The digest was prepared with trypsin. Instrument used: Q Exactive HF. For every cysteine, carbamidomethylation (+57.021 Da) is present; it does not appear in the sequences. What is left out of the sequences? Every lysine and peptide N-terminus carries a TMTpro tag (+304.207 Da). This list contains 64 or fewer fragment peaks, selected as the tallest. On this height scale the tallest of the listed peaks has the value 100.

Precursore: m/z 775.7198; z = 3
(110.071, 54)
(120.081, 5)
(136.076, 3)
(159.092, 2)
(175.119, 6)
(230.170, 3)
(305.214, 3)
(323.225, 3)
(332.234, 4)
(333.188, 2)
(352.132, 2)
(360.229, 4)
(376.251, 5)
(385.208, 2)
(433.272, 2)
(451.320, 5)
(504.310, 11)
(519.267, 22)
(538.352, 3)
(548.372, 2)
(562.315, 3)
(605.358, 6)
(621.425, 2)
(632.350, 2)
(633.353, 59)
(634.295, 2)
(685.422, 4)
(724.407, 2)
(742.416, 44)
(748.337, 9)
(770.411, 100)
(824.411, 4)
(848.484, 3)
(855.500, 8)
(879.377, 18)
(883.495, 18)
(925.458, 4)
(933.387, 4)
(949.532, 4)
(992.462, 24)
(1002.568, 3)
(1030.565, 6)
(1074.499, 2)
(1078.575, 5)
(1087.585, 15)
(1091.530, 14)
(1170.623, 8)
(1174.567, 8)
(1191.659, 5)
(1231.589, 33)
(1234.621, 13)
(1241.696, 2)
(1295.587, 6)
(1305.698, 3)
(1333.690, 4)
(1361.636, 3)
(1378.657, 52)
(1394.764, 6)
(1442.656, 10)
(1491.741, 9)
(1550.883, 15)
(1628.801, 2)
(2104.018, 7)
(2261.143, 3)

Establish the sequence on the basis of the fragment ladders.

The precursor at m/z 775.7198, charge 3+, has a neutral mass of 2324.138 Da.

y series from the C-terminal end, starting value H2O + H+ (19.018):
y1 175.119: +156.101 = R
y3 333.188: +158.069 = a gap, perhaps A + S, or G + T
y4 519.267: +186.079 = W
y5 634.295: +115.028 = D
y6 748.337: +114.042 = N
y7 879.377: +131.040 = M
y8 992.462: +113.085 = L/I
y9 1091.530: +99.068 = V
y11 1295.587: +204.057 = a gap, perhaps G + M(+15.99)
y12 1442.656: +147.069 = F
Remaining mass between the last y ion and MH+: 882.49 = unidentified residues

b ladder from the N-terminus, baseline proton = 1.007:
b1 376.251: +375.244 = A with the terminal +304.21
b2 504.310: +128.059 = Q
b3 633.353: +129.043 = E
b4 770.411: +137.058 = H
b5 883.495: +113.084 = L/I
b6 1030.565: +147.070 = F
b7 1087.585: +57.020 = G
b8 1234.621: +147.036 = M(+15.99)
b9 1333.690: +99.069 = V

Partial sequence: AQEHLFGM(+15.99)VLMNDW<158.069>R. Mass does not tell L from I, so L stands for either.

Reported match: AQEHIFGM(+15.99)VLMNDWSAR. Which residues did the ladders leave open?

The gap of 158.069 is SA, calculated 158.069.
Total: 2324.137 Da calculated, 2324.138 Da from the precursor.

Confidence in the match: 99%
Annotated peaks: 110.071 Imm-H; 120.081 Imm-F; 159.092 Imm-W; 175.119 y1; 305.214 tag ion; 333.188 y3; 352.132 internal-FGM(+15.99); 376.251 b1; 504.310 b2; 519.267 y4; 605.358 a3; 633.353 b3; 634.295 y5; 742.416 a4; 748.337 y6; 770.411 b4; 855.500 a5; 879.377 y7; 883.495 b5; 992.462 y8; 1002.568 a6; 1030.565 b6; 1074.499 y9-17; 1087.585 b7; 1091.530 y9; 1170.623 b8-64; 1174.567 y10-64; 1231.589 y11-64; 1234.621 b8; 1295.587 y11; 1305.698 a9; 1333.690 b9; 1378.657 y12-64; 1442.656 y12; 1491.741 y13-64; 1628.801 y14-64